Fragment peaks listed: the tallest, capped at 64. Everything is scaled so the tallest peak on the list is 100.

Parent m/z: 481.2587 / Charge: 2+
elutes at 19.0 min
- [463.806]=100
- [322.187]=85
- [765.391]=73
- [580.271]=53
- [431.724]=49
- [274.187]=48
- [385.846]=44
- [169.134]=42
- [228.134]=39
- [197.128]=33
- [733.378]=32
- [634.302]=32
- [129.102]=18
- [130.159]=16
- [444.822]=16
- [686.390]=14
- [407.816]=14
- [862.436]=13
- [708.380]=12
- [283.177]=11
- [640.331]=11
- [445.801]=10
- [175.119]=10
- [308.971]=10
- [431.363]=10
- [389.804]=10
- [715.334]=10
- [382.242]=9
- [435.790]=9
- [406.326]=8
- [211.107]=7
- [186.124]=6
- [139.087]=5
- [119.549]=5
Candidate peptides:
1. VPGKEEFR 99%
Molecular formula: C43H68N12O13 | Monoisotopic mass: 960.5029 Da | Mass error: -0.0 ppm | Bonds covered: 5 of 7 | Organism: Homo sapiens
Peaks accounted for:
175.119: y1 +R
322.187: y2 +F
580.271: y4 +EE
765.391: y6 +GK
862.436: y7 +P
431.724: y7++
197.128: b2 +VP
382.242: b4 +GK
640.331: b6 +EE
169.134: a2
186.124: internal-GK
283.177: internal-PGK

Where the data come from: Origin (species): Homo sapiens. Digest: trypsin. Fragmented using HCD.